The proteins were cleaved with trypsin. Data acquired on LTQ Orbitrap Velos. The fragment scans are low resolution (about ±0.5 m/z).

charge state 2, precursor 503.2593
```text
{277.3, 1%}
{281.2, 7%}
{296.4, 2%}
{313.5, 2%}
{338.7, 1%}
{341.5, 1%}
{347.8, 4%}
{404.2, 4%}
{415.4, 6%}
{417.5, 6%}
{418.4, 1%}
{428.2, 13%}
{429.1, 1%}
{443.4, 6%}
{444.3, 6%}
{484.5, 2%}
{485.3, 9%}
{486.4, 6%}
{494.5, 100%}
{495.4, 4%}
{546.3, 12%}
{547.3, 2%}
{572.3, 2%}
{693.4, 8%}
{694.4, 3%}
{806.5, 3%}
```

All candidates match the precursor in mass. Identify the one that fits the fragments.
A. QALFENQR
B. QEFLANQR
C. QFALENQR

Choose A, QALFENQR.

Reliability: confident
Interpreted peaks: 443.4 = b4-NH3, 494.5 = parent-H2O++, 546.3 = y4, 547.3 = y4 13C, 572.3 = b5-NH3, 693.4 = y5, 694.4 = y5 13C, 806.5 = y6